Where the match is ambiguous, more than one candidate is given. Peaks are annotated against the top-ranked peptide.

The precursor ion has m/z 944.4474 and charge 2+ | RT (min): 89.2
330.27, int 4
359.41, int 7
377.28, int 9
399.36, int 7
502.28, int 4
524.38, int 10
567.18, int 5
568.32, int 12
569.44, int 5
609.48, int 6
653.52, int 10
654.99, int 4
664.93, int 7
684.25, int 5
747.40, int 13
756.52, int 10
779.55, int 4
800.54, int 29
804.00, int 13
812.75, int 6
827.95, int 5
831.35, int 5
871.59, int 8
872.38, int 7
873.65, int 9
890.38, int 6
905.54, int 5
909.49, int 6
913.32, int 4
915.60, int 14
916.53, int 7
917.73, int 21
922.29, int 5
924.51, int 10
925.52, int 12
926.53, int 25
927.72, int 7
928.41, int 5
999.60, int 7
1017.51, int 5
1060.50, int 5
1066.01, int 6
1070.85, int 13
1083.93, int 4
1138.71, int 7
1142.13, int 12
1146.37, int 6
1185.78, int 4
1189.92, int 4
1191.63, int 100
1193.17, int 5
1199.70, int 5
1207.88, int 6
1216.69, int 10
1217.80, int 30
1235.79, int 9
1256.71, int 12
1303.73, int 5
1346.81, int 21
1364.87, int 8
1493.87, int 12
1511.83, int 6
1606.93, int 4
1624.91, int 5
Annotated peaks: {"377.28": "y4", "524.38": "y5", "653.52": "y6", "800.54": "y7", "871.59": "y8", "1017.51": "b8", "1235.79": "b10", "1364.87": "b11", "1511.83": "b12", "756.52": "b12²⁺", "1624.91": "b13", "359.41": "y4-H2O", "999.60": "b8-H2O", "1217.80": "b10-H2O", "1346.81": "b11-H2O", "1493.87": "b12-H2O", "1606.93": "b13-H2O"}
Interpretation: ELTEEK[Carbamidomethyl]ETAFEFLSSA
How sure: 0.10
Also possible: [Carbamidomethyl]-ELTEEKETAFEFLSSA (prob. 0.05); ELTEE[Carbamidomethyl]KETAFEFLSSA (prob. 0.05); ELTEEKE[Carbamidomethyl]TAFEFLSSA (prob. 0.05)
The fragments leave the site open.
Neutral mass: 1886.880 Da

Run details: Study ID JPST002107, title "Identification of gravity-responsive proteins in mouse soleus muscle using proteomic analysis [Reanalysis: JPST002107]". The sample under study is from Mus musculus. Experimental condition: strain: C57BL/6J; material: soleus muscle; treatment: spaceflight. Digest: trypsin. Mass spectrometer used: LTQ Orbitrap Elite. Expect fragment mass errors of up to 0.5 m/z.